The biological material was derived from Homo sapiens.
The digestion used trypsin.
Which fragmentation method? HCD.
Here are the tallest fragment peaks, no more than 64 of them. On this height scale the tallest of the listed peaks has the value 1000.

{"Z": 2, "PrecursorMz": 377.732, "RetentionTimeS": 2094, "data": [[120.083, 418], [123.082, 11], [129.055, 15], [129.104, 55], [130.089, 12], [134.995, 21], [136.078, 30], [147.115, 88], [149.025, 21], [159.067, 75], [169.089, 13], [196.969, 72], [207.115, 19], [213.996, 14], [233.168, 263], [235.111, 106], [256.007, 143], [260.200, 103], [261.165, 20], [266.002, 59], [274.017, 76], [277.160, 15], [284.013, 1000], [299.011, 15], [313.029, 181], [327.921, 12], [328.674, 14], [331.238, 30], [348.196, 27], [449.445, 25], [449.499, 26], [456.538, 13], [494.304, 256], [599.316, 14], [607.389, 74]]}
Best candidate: FIYALK, secure
Modifications: none
Molecular formula: C39H59N7O8
Cleavages seen: 5 of 5
Protein match: HEAT repeat-containing protein 1 (HEATR1, Q9H583)
Position in protein: 796-801
Species: Homo sapiens
Order taken from the database: none
Interpreted peaks: 120.083 = immonium F, 129.104 = y1-H2O, 130.089 = y1-NH3, 136.078 = immonium Y, 147.115 = y1, 233.168 = a2, 260.200 = y2, 261.165 = b2, 331.238 = y3, 348.196 = int(IYA), 494.304 = y4, 607.389 = y5